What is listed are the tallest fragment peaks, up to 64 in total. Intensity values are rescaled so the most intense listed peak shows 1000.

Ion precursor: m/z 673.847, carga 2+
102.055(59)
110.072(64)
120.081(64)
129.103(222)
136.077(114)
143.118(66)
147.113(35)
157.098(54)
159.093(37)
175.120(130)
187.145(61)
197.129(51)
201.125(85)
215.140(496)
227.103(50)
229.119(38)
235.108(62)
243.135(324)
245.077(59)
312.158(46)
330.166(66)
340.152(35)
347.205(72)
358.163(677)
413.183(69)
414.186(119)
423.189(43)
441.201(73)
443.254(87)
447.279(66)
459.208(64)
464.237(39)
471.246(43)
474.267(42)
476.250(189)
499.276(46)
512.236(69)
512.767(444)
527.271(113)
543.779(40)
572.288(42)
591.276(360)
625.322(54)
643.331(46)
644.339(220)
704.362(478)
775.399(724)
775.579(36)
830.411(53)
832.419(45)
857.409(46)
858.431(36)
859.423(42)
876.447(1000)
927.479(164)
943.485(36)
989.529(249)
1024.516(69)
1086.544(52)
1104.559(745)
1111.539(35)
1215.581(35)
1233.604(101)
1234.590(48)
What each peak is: 175.120 (y(1)+); 347.205 (y(3)+); 476.250 (y(4)+); 591.276 (y(5)+); 704.362 (y(6)+); 775.399 (y(7)+); 876.447 (y(8)+); 989.529 (y(9)+); 1104.559 (y(10)+); 1233.604 (y(11)+); 243.135 (b(2)+); 358.163 (b(3)+); 471.246 (b(4)+); 643.331 (b(6)+); 858.431 (y(8)-H2O+); 859.423 (y(8)-NH3+); 1086.544 (y(10)-H2O+); 543.779 (y(10)-H2O++); 1215.581 (y(11)-H2O+); 340.152 (b(3)-H2O+); 625.322 (b(6)-H2O+); 215.140 (a(2)+); 330.166 (a(3)+); 443.254 (a(4)+); 201.125 (internal-DL-CO); 229.119 (internal-DL); 245.077 (internal-ED); 459.208 (internal-EDLT); 102.055 (immonium E)
Rank 1: LEDLTAIDETAR
Est. probability: 0.99
Next best: n/a
Modifications: none | Matched intensity: 69% | Backbone bonds with an ion: 10 of 11 | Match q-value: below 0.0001 | Protein match: Multifunctional fusion protein (nuoD, A0A4P6I389) | Protein positions: 278-289 | Measured neutral mass: 1345.679 Da | Order taken from the database: T10-A11

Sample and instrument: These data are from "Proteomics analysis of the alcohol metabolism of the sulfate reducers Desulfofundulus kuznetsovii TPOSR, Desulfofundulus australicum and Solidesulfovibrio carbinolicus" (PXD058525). Enzymatic digestion was performed using trypsin. Instrument used: Orbitrap Exploris 480. Fragmentation used: HCD.